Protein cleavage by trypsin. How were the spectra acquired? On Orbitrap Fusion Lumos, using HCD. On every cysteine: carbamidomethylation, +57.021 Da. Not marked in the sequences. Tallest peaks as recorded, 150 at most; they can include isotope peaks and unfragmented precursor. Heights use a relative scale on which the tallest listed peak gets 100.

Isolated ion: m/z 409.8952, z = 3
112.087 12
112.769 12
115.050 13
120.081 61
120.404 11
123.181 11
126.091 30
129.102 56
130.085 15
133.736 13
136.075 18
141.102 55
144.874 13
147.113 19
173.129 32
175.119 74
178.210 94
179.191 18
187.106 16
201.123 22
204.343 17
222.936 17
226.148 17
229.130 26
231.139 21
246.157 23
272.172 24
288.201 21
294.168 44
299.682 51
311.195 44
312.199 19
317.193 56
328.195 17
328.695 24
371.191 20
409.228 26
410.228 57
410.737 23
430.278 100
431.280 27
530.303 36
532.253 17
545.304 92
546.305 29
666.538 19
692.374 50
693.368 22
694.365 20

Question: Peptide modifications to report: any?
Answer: Yes. Present: a diglycine remnant of ubiquitin on K3.

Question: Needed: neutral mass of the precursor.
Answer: The m/z less the proton mass (1.00728), all multiplied by 3, is 1226.664 Da.

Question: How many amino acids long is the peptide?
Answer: Number of residues: 9.

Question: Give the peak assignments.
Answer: 175.12 is y(1); 246.16 is y(2); 317.19 is y(3); 430.28 is y(4); 545.30 is y(5); 692.37 is y(6); 294.17 is b(2); 229.13 is y(2)-NH3; 371.19 is internal-DLAA; 112.09 is imm(R-NH3); 120.08 is imm(F); 431.28 is y(4) 13C; 546.31 is y(5) 13C

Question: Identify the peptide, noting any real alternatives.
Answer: RHK[GG]FDLAAR
Est. probability: 0.99

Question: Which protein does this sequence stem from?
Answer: Probable E3 ubiquitin-protein ligase HERC1 (HERC1, Q15751), residues 2879 to 2887.